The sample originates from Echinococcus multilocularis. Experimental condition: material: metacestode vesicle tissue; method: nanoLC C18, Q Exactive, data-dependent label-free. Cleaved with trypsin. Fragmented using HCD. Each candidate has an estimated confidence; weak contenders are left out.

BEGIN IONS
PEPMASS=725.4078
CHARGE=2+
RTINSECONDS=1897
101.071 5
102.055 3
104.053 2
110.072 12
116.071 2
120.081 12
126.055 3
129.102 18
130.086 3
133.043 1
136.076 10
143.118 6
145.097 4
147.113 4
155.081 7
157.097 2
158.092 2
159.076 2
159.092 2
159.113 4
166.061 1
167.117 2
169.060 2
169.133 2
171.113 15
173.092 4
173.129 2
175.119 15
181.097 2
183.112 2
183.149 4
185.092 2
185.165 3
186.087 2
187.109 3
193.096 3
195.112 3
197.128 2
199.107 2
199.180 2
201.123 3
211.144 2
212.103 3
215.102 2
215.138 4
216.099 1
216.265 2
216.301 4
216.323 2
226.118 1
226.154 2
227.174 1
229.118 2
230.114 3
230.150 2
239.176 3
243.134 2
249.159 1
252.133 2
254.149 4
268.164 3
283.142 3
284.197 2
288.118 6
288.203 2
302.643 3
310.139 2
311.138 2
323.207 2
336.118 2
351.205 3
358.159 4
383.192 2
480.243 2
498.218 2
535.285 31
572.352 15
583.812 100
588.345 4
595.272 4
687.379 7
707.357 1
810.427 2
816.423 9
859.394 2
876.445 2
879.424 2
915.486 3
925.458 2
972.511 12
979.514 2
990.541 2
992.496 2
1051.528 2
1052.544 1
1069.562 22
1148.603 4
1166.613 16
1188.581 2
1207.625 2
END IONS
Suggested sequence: VAIPPGVEDGQVLR
Chance of being right: 99%
Modifications: none; Elemental formula: C64H108N18O20; Calculated monoisotopic mass: 1448.7987 Da; Error: +1.6 ppm; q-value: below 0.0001; Protein: Protein tumorous imaginal discs (EmuJ_001009900, A0A068YC75); Species: Echinococcus multilocularis; Observed mass: 1448.801 Da
Ion assignments: 175.119 is y(1); 288.203 is y(2); 572.352 is y(5); 687.379 is y(6); 816.423 is y(7); 915.486 is y(8); 972.511 is y(9); 1069.562 is y(10); 535.285 is y(10)^2+; 1166.613 is y(11); 583.812 is y(11)^2+; 171.113 is b(2); 284.197 is b(3); 158.092 is y(1)-NH3; 1052.544 is y(10)-NH3; 1148.603 is y(11)-H2O; 143.118 is a(2); 129.102 is internal GV-CO; 155.081 is internal PG; 157.097 is internal GV; 167.117 is internal PP-CO; 183.149 is internal IP-CO; 186.087 is internal GQ; 195.112 is internal PP; 201.123 is internal VE-CO; 211.144 is internal IP; 229.118 is internal VE; 252.133 is internal PPG; 254.149 is internal PGV; 351.205 is internal PPGV; 383.192 is internal PGVE; 480.243 is internal PPGVE; 498.218 is internal PGVED; 595.272 is internal PPGVED; 101.071 is imm. Q; 102.055 is imm. E